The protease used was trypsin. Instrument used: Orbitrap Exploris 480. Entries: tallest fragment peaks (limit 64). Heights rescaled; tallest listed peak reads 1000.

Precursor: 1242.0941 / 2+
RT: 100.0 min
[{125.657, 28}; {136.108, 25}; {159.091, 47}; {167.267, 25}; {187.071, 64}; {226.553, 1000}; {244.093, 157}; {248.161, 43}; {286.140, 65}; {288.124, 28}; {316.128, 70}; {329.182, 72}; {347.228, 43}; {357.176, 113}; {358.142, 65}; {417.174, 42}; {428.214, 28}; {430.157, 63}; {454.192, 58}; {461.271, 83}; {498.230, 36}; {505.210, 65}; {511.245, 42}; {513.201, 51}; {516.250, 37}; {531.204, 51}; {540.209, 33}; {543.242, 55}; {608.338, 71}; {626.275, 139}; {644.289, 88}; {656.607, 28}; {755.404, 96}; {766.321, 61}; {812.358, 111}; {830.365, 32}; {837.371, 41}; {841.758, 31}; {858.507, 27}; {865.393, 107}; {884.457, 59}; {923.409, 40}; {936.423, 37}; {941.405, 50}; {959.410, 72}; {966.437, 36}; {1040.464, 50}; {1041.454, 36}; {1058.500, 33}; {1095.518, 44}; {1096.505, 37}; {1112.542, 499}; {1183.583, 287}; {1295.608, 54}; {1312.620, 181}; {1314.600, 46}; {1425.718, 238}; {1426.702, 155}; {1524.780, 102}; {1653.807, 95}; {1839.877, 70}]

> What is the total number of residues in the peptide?
22 residues.

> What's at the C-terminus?
It is lysine (K).

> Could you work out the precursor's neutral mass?
It comes to 2482.174 Da, via (m/z − 1.00728) × 2.

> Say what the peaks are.
y2 +TK 248.161, y3 +V 347.228, y4 +N 461.271, y5 +F 608.338, y6 +F 755.404, y7 +E 884.457, y9 +PM 1112.542, y10 +A 1183.583, y11 +E 1312.620, y12 +L 1425.718, y13 +V 1524.780, y14 +E 1653.807, y15 +W 1839.877, b2 +DA 187.071, b3 +G 244.093, b4 +I 357.176, b6 +DA 543.242, b7 +T 644.289, b8 +W 830.365, b9 +E 959.410, y9-NH3 1095.518, y11-NH3 1295.608, b5-H2O 454.192, b7-H2O 626.275, b8-H2O 812.358, b9-H2O 941.405, b10-H2O 1040.464, a4 329.182, int. GID 286.140, int. WE 316.128, int. PME 358.142, int. TWE 417.174, int. PMEF 505.210, int. PMEFFN 766.321, imm. W 159.091

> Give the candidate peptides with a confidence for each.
{"DAGIDATWEVLEAPMEFFNVTK": "very strong"}

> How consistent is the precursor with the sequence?
Against the calculated m/z of 1242.0936, the error is +0.4 ppm.